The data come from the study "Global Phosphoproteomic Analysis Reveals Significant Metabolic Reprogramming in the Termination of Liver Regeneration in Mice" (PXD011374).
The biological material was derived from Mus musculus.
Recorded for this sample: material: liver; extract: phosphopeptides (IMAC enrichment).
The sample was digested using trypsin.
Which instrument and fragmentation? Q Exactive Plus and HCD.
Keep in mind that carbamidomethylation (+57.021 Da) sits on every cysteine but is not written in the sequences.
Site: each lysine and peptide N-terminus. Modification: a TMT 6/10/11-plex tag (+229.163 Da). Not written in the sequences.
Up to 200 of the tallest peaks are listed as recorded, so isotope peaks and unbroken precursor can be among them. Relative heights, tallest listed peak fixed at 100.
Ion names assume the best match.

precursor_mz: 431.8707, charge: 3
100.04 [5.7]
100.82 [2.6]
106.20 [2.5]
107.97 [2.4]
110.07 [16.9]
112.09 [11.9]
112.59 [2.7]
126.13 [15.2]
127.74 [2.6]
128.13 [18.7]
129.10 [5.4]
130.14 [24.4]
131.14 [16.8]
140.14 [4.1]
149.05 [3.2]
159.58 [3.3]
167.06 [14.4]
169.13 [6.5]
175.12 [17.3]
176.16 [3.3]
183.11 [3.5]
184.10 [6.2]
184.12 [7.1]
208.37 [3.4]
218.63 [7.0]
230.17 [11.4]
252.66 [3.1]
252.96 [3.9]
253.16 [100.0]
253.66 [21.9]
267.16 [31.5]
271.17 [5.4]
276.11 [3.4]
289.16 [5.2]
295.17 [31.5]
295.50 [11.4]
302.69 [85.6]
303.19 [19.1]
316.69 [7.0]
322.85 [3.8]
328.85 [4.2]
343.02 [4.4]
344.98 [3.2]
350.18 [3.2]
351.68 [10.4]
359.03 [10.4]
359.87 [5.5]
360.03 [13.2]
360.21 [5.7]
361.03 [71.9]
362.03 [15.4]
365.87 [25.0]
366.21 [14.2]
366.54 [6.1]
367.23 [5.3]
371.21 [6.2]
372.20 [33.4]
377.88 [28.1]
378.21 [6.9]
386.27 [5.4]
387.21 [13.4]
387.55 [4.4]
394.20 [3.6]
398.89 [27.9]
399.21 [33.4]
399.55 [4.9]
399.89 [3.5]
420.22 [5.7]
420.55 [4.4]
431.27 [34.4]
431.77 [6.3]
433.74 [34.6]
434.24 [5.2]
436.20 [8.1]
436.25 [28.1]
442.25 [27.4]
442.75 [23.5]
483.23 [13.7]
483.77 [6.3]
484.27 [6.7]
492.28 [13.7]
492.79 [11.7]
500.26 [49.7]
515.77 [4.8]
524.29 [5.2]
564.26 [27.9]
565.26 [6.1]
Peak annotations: [(110.07, "imm(H)"), (112.09, "imm(R-NH3)"), (126.13, "reporter ion"), (128.13, "reporter ion"), (130.14, "reporter ion"), (131.14, "reporter ion"), (175.12, "y(1)"), (184.12, "b(1)++"), (218.63, "b(2)-H3PO4++"), (230.17, "whole tag"), (267.16, "b(3)-H3PO4++"), (289.16, "y(2)"), (316.69, "b(4)-H3PO4++"), (367.23, "b(1)"), (372.20, "y(3)-CH4SO"), (399.21, "precursor-H3PO4+++"), (399.55, "precursor-H3PO4+++ isotope"), (436.20, "y(3)"), (436.25, "b(2)-H3PO4"), (500.26, "y(4)-CH4SO"), (564.26, "y(4)"), (565.26, "y(4) isotope")]
Plausible peptides:
#1 HS(ph)PVQM(ox)NR - confident, 99%
Modified residues: phosphorylation on S2 and oxidation on M6
Elemental formula: C47[13C]4H86N16[15N]O18PS
Matched intensity: 31%
Backbone bonds with an ion: 5 of 7
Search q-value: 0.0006
Stretches of unproven order: S2-V4